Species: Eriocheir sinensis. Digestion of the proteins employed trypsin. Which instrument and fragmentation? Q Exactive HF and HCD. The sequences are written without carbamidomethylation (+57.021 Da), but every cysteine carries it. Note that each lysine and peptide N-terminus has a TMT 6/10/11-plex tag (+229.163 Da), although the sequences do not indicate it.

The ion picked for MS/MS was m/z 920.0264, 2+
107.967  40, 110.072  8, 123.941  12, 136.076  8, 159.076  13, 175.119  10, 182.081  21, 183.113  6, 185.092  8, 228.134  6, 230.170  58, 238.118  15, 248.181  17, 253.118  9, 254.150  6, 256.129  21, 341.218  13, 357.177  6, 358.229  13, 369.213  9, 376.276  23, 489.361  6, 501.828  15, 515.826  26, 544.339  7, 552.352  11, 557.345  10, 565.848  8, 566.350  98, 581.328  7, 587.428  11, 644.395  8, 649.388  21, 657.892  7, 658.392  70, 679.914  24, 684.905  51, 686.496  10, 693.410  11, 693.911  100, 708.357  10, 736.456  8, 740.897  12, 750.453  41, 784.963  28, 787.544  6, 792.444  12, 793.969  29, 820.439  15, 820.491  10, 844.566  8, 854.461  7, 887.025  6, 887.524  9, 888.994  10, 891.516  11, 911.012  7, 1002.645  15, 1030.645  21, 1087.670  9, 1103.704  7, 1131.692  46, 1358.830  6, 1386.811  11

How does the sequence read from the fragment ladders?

The precursor's neutral mass is 1838.038 Da, given m/z 920.0264 and charge 2+.

y ions: C-terminus first, starting mass water plus a proton (19.018):
y1 182.081: +163.063 = Y
y2 253.118: +71.037 = A
y 708.357: +455.239 = a gap of unknown composition
Last y ion to whole peptide (MH+): 1130.69 = a gap of unknown composition

Take a proton (1.007) as the start and read the b series from the N-terminus:
b1 587.428: +586.421 = K(+229.16) with the terminal +229.16
b2 686.496: +99.068 = V
b3 787.544: +101.048 = T
b4 844.566: +57.022 = G
b5 1030.645: +186.079 = W
b6 1131.692: +101.047 = T
b 1386.811: +255.119 = a gap of unknown composition

Between the cleavages of b 1386.811 and y 253.118, by the precursor mass: 200.12 = maybe L/I + S, or T + V; order not shown

Reading, N- to C-terminus: KVTGWT<255.119><200.12>AY (unresolved stretches are given as masses).

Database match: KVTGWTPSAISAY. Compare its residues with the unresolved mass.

255.119 = PSA (calculated 255.122)
200.12 = IS (calculated 200.116)
Total: 1838.034 Da calculated, 1838.038 Da from the precursor.

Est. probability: 99%
What each peak is:
136.076: immonium Y
159.076: int. TG
182.081: y1
185.092: int. PS
230.170: cleaved tag
238.118: int. PSA-H2O
253.118: y2
256.129: int. PSA
357.177: int. TPSA
369.213: int. PSAI
557.345: b6-H2O++
566.350: b6++
587.428: b1
649.388: b8-H2O++
658.392: b8++
684.905: b9-H2O++
686.496: b2
693.911: b9++
708.357: y7
750.453: b10++
784.963: b11-H2O++
787.544: b3
793.969: b11++
844.566: b4
911.012: precursor-H2O++
1002.645: a5
1030.645: b5
1103.704: a6
1131.692: b6
1386.811: b9